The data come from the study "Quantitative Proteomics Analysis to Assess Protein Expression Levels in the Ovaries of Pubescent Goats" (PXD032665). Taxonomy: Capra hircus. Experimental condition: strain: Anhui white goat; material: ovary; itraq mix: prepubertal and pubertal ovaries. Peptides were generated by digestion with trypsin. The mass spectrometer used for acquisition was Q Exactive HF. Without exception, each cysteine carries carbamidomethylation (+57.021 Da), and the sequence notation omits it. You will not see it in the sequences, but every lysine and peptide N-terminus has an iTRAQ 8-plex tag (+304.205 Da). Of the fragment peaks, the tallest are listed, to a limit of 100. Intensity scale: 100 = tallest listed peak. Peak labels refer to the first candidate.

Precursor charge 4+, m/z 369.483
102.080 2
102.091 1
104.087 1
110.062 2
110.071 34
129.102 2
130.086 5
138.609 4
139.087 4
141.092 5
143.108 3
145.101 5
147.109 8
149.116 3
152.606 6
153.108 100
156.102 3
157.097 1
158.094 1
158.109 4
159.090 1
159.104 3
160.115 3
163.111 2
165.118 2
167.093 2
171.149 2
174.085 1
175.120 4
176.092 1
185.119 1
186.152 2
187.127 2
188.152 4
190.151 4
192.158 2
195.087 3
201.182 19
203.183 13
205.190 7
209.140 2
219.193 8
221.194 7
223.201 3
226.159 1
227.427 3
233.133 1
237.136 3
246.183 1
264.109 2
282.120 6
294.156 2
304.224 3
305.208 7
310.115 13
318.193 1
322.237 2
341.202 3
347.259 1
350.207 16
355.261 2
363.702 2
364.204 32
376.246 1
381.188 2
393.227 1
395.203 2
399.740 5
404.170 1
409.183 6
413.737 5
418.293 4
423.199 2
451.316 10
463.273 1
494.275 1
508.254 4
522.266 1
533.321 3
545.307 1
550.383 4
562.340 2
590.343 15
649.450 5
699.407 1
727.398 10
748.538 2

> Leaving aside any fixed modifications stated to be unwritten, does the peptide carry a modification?
Yes, the following: deamidation on N2.

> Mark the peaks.
451.316: y(1), 226.159: y(1)^2, 550.383: y(2), 649.450: y(3), 418.293: b(1), 533.321: b(2), 590.343: b(3), 727.398: b(4), 364.204: b(4)^2, 413.737: b(5)^2, 463.273: b(6)^2, 699.407: a(4), 294.156: internal GHV, 310.115: internal N(deam)GH, 409.183: internal N(deam)GHV, 110.071: immonium H, 305.208: whole tag

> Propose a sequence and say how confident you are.
LN(deam)GHVVVK (99%)

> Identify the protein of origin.
Malectin (A0A8C2RBW0), residues 135 to 142 (not unique: other genes encoding it, 1).

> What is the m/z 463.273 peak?
The peak at m/z 463.273 comes from b(6)^2, that is, the first 6 residues (LNGHVV), charge 2+.

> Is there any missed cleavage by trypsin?
Zero missed sites.

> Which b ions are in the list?
b1, b2, b3, b4, b5 and b6.